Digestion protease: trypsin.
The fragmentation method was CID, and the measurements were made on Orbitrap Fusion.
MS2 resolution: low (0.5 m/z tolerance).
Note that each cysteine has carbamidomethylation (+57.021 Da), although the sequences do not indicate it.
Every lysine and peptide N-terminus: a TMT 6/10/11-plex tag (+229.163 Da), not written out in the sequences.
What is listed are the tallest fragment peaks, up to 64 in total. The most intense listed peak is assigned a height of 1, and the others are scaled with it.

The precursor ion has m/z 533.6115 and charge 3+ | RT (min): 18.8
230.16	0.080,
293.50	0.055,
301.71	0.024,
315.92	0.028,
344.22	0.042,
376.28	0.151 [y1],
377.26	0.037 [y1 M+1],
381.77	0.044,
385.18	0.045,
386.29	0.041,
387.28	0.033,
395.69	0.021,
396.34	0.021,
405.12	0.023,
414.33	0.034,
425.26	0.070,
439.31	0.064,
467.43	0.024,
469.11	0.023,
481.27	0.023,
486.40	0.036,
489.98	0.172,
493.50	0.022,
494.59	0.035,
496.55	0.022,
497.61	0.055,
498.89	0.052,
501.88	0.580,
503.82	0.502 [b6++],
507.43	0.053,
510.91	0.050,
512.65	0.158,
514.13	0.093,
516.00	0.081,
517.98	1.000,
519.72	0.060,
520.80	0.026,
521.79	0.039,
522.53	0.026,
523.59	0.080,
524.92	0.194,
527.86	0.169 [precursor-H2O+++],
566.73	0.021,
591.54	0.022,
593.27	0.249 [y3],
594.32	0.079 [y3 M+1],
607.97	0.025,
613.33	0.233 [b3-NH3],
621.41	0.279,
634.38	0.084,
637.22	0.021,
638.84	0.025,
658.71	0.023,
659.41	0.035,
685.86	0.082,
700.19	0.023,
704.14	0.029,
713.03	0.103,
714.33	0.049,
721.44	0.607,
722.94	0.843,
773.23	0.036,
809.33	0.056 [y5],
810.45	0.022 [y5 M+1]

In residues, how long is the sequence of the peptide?
The peptide is 9 residues long.

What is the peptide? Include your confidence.
- RPFCSEGCK [0.98]

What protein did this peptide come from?
Zinc finger MYM-type protein 2 (ZMYM2, Q9UBW7), residues 701 to 709.